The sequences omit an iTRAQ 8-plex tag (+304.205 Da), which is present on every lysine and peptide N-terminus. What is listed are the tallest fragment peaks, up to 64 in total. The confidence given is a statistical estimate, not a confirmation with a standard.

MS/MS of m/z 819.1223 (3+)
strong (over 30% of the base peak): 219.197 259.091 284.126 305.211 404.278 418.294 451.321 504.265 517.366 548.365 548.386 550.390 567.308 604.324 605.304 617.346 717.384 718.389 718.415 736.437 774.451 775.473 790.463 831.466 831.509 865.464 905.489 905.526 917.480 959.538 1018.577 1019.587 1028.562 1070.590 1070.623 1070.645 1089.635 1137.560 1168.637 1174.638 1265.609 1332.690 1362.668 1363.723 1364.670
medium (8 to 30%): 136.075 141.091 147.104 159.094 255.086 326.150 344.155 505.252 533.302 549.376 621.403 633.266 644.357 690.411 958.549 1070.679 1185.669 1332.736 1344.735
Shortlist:
#1 GDQLLQSQLGFVEDAVK (prob. 99%)
Modifications: only the fixed ones
Share of listed intensity explained: 20%
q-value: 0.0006
Source protein: fructose-bisphosphate aldolase (TEU_10035, A0A097QVZ1)
Taxon: Thermococcus eurythermalis
Neutral mass: 2454.345 Da
Fragment annotation: y1 at 451.32 | y2 at 550.39 | y4 at 736.44 | y8 at 1168.64 | b4 at 718.42 | b6 at 959.54 | b8 at 1174.64 | b10 at 1344.74 | b7-H2O at 1028.56 | a4 at 690.41 | tag ion at 305.21

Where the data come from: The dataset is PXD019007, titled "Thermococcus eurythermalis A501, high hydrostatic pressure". The sample originates from Thermococcus eurythermalis. Recorded for this sample: strain: A501; material: cells; medium: Thermococcales rich medium; genome: CP008887-CP008888. Proteins were proteolysed with trypsin. MS instrument: TripleTOF 5600.